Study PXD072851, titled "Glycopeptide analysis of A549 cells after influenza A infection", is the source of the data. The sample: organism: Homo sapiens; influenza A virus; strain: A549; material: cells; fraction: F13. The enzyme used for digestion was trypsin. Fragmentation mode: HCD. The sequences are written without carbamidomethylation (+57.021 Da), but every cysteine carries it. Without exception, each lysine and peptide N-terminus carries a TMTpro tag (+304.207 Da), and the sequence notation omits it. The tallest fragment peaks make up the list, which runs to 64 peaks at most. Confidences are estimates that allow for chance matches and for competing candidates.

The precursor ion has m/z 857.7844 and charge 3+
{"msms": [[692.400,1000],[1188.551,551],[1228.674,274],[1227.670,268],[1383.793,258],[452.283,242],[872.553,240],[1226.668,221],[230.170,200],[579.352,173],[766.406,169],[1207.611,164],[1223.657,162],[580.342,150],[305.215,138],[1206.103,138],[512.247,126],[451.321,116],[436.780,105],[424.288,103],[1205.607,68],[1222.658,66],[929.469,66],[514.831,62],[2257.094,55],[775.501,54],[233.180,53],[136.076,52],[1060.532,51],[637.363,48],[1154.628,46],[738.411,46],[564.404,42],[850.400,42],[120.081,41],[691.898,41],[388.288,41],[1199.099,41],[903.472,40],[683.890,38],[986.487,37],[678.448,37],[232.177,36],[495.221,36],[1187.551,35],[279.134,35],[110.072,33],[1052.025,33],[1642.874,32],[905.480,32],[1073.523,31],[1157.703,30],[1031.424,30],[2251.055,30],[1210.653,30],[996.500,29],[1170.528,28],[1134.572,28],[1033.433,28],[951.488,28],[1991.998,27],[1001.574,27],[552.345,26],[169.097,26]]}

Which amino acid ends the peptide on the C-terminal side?
K, lysine.

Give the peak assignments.
451.32 y1 | 564.40 y2 | 678.45 y3 | 775.50 y4 | 872.55 y5 | 436.78 y5 2+ | 514.83 y6 2+ | 1157.70 y7 | 579.35 y7 2+ | 1383.79 y9 | 692.40 y9 2+ | 1642.87 y12 | 903.47 y13 2+ | 1992.00 y15 | 996.50 y15 2+ | 1060.53 y16 2+ | 452.28 b1 | 580.34 b2 | 637.36 b3 | 766.41 b4 | 929.47 b5 | 986.49 b6 | 1073.52 b7 | 1188.55 b8 | 850.40 b12 2+ | 683.89 y9-NH3 2+ | 424.29 a1 | 552.35 a2 | 738.41 a4 | 512.25 internal PEER | 120.08 F immonium | 136.08 Y immonium | 305.22 cleaved tag

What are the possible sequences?
FQGEYGSDPEERPPNLK
Assignment confidence: 99%
Other possibilities: -

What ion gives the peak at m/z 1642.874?
That peak, m/z 1642.874, is y12: the last 12 residues (GSDPEERPPNLK), charge 1+.

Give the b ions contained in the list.
b1, b2, b3, b4, b5, b6, b7, b8 and b12.